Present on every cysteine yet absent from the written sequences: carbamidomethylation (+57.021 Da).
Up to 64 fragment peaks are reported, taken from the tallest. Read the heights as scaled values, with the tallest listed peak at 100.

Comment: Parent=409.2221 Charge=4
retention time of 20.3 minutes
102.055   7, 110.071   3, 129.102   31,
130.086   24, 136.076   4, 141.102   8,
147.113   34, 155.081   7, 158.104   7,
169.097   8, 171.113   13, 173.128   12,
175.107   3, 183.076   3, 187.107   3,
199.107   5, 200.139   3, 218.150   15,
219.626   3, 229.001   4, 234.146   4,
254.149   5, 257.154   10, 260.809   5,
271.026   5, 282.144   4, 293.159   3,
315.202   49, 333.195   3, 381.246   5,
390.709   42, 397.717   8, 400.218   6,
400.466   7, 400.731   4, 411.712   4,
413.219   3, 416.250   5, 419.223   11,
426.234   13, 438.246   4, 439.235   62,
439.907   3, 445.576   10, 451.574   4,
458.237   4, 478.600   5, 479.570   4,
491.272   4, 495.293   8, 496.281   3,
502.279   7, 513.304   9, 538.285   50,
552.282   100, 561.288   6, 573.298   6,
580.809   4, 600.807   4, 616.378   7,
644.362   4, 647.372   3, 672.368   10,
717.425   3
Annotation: 147.113 -> y1 +K; 218.150 -> y2 +A; 315.202 -> y3 +P; 158.104 -> y3++; 416.250 -> y4 +T; 513.304 -> y5 +P; 257.154 -> y5++; 445.576 -> y12+++; 478.600 -> y13+++ +V; 502.279 -> y14+++ +A; 561.288 -> b10++; 129.102 -> y1-H2O; 130.086 -> y1-NH3; 200.139 -> y2-H2O; 495.293 -> y5-H2O; 496.281 -> y5-NH3; 580.809 -> y11-H2O++; 183.076 -> b2-H2O; 282.144 -> b3-H2O; 438.246 -> b4-H2O; 219.626 -> b4-H2O++; 390.709 -> b7-H2O++; 552.282 -> b10-H2O++; 600.807 -> b11-H2O++; 102.055 -> a1; 141.102 -> int. PA-CO; 169.097 -> int. PA; 171.113 -> int. AV; 199.107 -> int. PT
What it could be:
#1 EAVREGRPPEPTPAK | confident
PTMs: none; Chemical formula: C70H116N22O23; Calculated monoisotopic mass: 1632.8584 Da; Intensity explained: 60%; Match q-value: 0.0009; Protein: Serine/arginine repetitive matrix protein 2 (SRRM2, Q9UQ35); Organism: Homo sapiens; Measured neutral mass: 1632.859 Da; Stretches of unproven order: R4-E10

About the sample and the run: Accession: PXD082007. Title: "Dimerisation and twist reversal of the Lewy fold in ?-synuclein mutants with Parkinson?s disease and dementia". Organism(s): Homo sapiens. Cleavage enzyme: trypsin. Fragmentation was done with HCD.